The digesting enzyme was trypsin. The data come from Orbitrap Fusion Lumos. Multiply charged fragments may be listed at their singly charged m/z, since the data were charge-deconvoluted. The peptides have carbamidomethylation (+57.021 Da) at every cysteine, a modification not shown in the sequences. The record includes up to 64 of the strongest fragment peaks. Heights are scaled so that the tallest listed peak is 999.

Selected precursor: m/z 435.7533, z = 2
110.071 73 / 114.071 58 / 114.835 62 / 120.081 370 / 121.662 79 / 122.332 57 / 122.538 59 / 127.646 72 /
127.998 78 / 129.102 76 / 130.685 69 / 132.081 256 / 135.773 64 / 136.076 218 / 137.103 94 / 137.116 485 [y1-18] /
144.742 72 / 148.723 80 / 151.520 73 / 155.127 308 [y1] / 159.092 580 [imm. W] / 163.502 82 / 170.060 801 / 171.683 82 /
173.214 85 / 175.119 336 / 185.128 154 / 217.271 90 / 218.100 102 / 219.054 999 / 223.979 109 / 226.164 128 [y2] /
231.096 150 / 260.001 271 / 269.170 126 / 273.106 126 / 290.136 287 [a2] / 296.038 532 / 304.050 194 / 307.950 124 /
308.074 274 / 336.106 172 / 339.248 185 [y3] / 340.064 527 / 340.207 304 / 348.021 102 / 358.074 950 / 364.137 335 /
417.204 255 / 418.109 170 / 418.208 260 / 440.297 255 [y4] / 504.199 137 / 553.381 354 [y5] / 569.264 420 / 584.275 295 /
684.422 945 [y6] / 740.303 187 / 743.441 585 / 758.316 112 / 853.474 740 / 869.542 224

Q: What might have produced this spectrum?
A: WMLTLAK(+8)
Probability correct: 99%